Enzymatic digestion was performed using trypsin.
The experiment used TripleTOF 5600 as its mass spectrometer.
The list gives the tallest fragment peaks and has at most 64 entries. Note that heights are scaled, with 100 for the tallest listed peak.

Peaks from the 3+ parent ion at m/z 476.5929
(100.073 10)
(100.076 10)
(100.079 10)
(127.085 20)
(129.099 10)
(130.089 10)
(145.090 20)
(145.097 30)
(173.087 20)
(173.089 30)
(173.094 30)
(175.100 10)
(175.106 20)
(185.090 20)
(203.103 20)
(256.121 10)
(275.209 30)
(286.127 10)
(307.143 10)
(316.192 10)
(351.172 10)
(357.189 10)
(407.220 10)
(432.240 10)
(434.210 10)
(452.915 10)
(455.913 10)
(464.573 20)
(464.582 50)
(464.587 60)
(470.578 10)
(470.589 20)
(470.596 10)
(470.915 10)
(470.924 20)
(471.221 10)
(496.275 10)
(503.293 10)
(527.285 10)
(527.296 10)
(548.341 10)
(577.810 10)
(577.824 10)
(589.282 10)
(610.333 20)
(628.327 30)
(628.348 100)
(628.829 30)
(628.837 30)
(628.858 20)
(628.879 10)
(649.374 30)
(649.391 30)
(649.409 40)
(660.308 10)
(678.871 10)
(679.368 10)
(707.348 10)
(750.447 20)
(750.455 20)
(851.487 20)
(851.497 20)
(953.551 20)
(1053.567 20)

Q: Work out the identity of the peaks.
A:
- 275.209: y2 +KK
- 548.341: y5 +ATT
- 649.391: y6 +T
- 750.447: y7 +T
- 851.487: y8 +T
- 1053.567: y10 +TT
- 527.296: y10^2
- 577.810: y11^2 +T
- 628.348: y12^2 +T
- 678.871: y13^2 +T
- 452.915: y13^3
- 173.094: b2 +AT
- 130.089: y1-NH3
- 316.192: y6-H2O^2
- 660.308: b7-H2O
- 145.097: a2
- 470.589: p-H2O^3
- 470.915: p-NH3^3
- 470.924: p-H2O^3+i
- 679.368: y13^2+i

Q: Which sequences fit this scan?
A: ATTTTTTTTATTKK
Match probability: 99%